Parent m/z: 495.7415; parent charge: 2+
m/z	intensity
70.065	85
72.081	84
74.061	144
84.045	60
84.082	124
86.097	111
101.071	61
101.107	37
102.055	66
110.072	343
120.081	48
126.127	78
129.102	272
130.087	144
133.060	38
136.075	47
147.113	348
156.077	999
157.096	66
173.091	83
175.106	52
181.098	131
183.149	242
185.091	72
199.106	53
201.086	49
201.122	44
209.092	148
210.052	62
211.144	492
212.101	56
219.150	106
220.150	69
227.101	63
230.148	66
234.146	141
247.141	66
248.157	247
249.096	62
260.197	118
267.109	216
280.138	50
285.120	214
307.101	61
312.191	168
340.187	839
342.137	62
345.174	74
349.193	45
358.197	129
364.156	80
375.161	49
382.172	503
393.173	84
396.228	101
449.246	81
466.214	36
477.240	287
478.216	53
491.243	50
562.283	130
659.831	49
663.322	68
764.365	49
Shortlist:
  EPTTAQESK - almost certain, 99%
Modifications: none; Elemental formula: C40H67N11O18; Monoisotopic mass: 989.4666 Da; Mass error: +1.9 ppm; Explained intensity: 23%; Bonds covered: 6 of 8; Protein's organism: Caenorhabditis elegans; Order not shown by the fragments: E1-P2, Q6-E7
Fragment assignments:
| m/z | ion |
|---|---|
| 147.113 | y1 |
| 129.102 | y1-H2O |
| 209.092 | b2-H2O |
| 74.061 | Imm-T |
| 130.087 | y1-NH3 |
| 234.146 | y2 |
| 562.283 | y5 |
| 84.082 | Imm-K-NH3 |
| 70.065 | Imm-P |
| 345.174 | y3-H2O |
| 663.322 | y6 |
| 102.055 | a1 |
| 227.101 | b2 |
| 101.071 | Imm-Q |
| 84.045 | Imm-E-H2O |
| 199.106 | a2 |
| 491.243 | y4 |
| 764.365 | y7 |
| 101.107 | Imm-K |

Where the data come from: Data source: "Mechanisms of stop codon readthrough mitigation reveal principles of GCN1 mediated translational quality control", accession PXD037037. Organisms in this study: Caenorhabditis elegans and Homo sapiens. Enzyme used for proteolysis: trypsin. MS instrument: Q Exactive HF | fragmentation: HCD.